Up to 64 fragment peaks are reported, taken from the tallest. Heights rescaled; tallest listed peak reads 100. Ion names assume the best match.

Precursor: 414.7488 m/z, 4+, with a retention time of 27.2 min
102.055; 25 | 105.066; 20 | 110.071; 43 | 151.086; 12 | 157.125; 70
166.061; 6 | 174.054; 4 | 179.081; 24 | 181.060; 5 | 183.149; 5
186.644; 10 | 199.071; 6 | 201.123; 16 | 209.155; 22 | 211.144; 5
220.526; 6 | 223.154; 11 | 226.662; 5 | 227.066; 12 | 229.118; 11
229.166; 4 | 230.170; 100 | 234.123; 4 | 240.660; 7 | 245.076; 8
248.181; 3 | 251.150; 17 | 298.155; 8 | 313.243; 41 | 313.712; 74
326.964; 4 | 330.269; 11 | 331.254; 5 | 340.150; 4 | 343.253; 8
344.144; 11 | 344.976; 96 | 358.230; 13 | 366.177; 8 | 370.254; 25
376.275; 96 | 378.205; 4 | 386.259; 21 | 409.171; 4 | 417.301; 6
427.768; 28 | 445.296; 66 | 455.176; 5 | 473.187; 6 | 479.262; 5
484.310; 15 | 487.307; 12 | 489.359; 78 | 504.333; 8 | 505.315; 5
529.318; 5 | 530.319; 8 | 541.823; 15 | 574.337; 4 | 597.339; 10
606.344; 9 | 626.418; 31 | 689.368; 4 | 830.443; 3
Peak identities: 376.275 = y1 +K(+229.16), 489.359 = y2 +L, 626.418 = y3 +H, 313.712 = y3^2, 370.254 = y4^2 +I, 427.768 = y5^2 +D, 484.310 = y6^2 +L, 541.823 = y7^2 +D, 606.344 = y8^2 +E, 445.296 = b2 +SK(+229.16), 223.154 = b2^2, 574.337 = b3 +E, 689.368 = b4 +D, 597.339 = y8-H2O^2, 417.301 = a2, 201.123 = internal DL-CO, 227.066 = internal ED-H2O, 229.118 = internal DL, 245.076 = internal ED, 251.150 = internal IH, 344.144 = internal DLD, 366.177 = internal DIH, 473.187 = internal EDLD, 479.262 = internal LDIH, 487.307 = internal K(+229.16)E, 102.055 = immonium E, 110.071 = immonium H, 230.170 = whole tag
Hits:
* SK(+229.16)EDLDIHLK(+229.16): 99%
Modified residues: a TMT 6/10/11-plex tag on K2 and a TMT 6/10/11-plex tag on K10
Chemical formula: C68[13C]8H128N16[15N]2O22
Monoisotopic mass: 1654.9660 Da
Precursor mass error: +0.1 ppm
Share of listed intensity explained: 61%
Cleavages seen: 8 of 9
Order taken from the database: S1-K2

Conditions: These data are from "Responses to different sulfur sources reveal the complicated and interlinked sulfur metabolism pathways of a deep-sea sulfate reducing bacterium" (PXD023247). The sample derives from Oceanidesulfovibrio marinus. Conditions of this sample: run type: fraction series; strain: CS1; material: cells. Enzyme: trypsin. Spectra were acquired by HCD fragmentation; the instrument was Q Exactive Plus.